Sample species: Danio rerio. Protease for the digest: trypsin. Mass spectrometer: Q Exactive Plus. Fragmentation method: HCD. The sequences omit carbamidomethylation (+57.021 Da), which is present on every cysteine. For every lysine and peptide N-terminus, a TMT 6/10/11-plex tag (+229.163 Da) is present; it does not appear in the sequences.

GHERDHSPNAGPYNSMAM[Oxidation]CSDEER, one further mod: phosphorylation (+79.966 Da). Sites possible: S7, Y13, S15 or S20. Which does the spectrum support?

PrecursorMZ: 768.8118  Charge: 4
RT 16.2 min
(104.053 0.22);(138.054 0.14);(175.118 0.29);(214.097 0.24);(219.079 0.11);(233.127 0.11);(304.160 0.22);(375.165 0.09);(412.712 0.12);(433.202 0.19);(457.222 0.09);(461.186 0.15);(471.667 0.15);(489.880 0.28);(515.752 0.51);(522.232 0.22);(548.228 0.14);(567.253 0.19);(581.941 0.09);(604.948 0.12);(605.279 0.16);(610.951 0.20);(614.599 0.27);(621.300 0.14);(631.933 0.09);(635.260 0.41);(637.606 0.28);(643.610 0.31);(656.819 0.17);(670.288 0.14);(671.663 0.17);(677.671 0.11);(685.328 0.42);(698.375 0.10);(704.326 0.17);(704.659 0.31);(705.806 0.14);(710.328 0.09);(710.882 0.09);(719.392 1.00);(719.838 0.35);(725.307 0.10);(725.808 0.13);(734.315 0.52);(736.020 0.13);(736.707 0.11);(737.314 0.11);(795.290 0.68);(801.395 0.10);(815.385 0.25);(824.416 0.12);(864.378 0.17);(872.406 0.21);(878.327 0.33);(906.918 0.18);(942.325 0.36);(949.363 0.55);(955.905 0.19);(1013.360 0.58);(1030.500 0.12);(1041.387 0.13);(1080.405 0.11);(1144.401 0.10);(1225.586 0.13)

The modification resides on S7; written in full, GHERDHS[Phospho]PNAGPYNSMAM[Oxidation]CSDEER. b11^3 at 489.880, b12^3 at 522.232 and b11^2 at 734.315 can be matched with the modification on S7, but not with it on Y13. Supporting ion data: b11^3 at 489.880, b14^3 at 614.599 and b11^2 at 734.315. Fit: S7, not S15. Ion(s) b11^2 at 734.315, y6 at 795.290 and y8 at 1013.360: match for S7, no match for S20.

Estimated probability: 99%
Fragment annotation: 104.053 = immonium M; 175.118 = y1; 219.079 = int(SM); 304.160 = y2; 375.165 = int(PYN); 412.712 = b5^2; 433.202 = y3; 471.667 = y7^2; 489.880 = b11^3; 515.752 = b7-H3PO4^2; 522.232 = b12^3; 548.228 = y4; 614.599 = b14^3; 621.300 = b9-H3PO4^2; 635.260 = y5; 643.610 = b15^3; 656.819 = b10-H3PO4^2; 670.288 = b9^2; 685.328 = b11-H3PO4^2; 705.806 = b10^2; 725.307 = b11-H2O^2; 725.808 = b11-NH3^2; 734.315 = b11^2; 795.290 = y6; 815.385 = b13-H3PO4^2; 824.416 = b5; 864.378 = b13^2; 872.406 = b14-H3PO4^2; 878.327 = y7-CH4SO; 942.325 = y7; 949.363 = y8-CH4SO; 955.905 = b15-H2O^2; 1013.360 = y8; 1030.500 = b7-H3PO4; 1080.405 = y9-CH4SO; 1144.401 = y9